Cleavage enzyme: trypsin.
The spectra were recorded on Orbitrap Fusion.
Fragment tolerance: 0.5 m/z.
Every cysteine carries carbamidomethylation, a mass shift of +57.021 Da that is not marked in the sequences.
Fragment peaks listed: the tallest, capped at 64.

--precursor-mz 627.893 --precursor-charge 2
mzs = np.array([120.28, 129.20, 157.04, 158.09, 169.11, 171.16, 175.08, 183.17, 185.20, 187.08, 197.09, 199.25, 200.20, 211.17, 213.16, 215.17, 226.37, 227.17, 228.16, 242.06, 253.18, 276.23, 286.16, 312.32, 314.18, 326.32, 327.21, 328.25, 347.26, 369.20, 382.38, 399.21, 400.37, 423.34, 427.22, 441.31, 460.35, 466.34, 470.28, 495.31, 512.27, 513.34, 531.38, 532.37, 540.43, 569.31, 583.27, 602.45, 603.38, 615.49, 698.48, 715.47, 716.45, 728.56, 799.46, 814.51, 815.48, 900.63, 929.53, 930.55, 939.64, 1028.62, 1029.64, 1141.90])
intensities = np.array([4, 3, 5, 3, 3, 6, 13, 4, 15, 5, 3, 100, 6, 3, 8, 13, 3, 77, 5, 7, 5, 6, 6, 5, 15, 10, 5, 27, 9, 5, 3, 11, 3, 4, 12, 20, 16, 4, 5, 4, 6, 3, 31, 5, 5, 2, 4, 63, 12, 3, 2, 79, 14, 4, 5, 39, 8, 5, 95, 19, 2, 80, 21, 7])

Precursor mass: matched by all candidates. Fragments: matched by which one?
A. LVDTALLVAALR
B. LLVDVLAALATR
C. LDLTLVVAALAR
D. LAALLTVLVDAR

LLVDVLAALATR, choice B.

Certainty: very high
Fragment matches:
175.08: y1+
276.23: y2+
347.26: y3+
460.35: y4+
531.38: y5+
602.45: y6+
715.47: y7+
814.51: y8+
929.53: y9+
1028.62: y10+
227.17: b2+
326.32: b3+
441.31: b4+
540.43: b5+
157.04: y1-H2O+
698.48: y7-NH3+
423.34: b4-H2O+
199.25: a2+
532.37: y5+ isotope
603.38: y6+ isotope
716.45: y7+ isotope
815.48: y8+ isotope
930.55: y9+ isotope
1029.64: y10+ isotope